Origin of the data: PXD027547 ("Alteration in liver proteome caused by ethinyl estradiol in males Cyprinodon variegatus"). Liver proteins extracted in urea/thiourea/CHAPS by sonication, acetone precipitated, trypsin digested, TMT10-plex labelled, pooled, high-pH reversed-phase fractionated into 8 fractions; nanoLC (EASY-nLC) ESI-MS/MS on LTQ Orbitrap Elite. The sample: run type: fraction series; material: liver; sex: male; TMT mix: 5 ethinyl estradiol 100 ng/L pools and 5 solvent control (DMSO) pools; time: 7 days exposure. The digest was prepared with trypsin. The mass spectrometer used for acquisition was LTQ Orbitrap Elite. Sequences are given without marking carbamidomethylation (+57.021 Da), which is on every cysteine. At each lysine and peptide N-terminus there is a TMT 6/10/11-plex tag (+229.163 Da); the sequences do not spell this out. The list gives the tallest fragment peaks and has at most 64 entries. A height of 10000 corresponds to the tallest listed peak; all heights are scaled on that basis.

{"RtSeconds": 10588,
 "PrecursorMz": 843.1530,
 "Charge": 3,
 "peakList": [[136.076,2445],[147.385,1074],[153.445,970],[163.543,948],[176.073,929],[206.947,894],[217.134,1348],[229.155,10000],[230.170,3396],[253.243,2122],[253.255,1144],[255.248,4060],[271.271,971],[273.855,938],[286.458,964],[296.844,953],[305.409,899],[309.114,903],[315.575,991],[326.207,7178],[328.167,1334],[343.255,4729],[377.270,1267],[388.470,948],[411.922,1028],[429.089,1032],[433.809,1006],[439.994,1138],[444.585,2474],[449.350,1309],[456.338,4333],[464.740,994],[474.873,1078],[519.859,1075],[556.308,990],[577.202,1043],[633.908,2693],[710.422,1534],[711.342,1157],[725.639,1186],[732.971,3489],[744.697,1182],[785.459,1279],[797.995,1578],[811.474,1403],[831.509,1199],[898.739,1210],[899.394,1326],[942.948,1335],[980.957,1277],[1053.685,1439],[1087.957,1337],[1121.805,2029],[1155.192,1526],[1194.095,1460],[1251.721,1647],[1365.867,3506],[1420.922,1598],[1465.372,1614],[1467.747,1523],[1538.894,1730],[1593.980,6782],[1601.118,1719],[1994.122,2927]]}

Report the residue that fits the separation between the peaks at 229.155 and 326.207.
Observed difference: 97.052. Matching residue: proline (P). Residue mass: 97.053.

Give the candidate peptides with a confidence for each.
* LIPQKPMVVEPFSNYPPL (99%)

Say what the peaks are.
229.155 -> y2+, 326.207 -> y3+, 1593.980 -> b10+, 343.255 -> b1+, 456.338 -> b2+, 1365.867 -> b8+, 732.971 -> b9++, 230.170 -> whole tag, 633.908 -> b7++, 136.076 -> imm(Y), 811.474 -> int. PQKPM, 328.167 -> int. PMV, 519.859 -> b5++

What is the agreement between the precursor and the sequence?
Expected m/z 843.1515; deviation +1.8 ppm.

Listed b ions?
b1, b2, b5, b7, b8, b9 and b10.

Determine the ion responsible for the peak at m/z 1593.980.
The ion b10+ gives the peak at m/z 1593.980; it corresponds to the first 10 residues (LIPQKPMVVE), charge 1+.